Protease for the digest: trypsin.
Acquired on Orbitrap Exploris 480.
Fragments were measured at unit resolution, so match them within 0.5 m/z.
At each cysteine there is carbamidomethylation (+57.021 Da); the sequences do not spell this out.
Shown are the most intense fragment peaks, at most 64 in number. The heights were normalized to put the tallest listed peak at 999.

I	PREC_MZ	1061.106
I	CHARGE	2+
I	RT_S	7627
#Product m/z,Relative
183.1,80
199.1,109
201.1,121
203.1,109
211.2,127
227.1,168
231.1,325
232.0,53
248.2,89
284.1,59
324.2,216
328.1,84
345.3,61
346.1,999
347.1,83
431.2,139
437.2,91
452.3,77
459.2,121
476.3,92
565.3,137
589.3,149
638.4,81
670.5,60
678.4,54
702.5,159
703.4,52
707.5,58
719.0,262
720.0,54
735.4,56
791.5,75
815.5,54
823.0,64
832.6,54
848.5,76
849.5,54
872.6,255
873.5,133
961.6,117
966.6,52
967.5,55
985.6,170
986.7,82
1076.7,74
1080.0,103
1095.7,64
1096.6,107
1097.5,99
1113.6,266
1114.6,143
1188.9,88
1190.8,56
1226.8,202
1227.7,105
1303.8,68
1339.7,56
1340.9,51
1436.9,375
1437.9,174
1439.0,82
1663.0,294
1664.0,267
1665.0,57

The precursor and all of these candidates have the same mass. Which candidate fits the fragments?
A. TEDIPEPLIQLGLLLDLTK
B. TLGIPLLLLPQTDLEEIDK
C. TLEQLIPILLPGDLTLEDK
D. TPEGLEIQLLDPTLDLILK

Select A (TEDIPEPLIQLGLLLDLTK). Ion types: b and y; matched: 17 for A, 1 for B, 0 for C and 4 for D.

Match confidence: 99%
Ion assignments: a2 (203.1), b2 (231.1), y2 (248.2), b3-18 (328.1), b3 (346.1), a4 (431.2), b4 (459.2), y4 (476.3), y5 (589.3), y12^2 (670.5), y6 (702.5), y6 M+1 (703.4), y13^2 (719.0), y7 (815.5), y15-18^2 (823.0), y8 (872.6), y8 M+1 (873.5), y9-18 (967.5), y9 (985.6), y9 M+1 (986.7), y10-18 (1095.7), y10-17 (1096.6), y10 (1113.6), y10 M+1 (1114.6), y11 (1226.8), y11 M+1 (1227.7), y13 (1436.9), y13 M+1 (1437.9), y15 (1663.0), y15 M+1 (1664.0)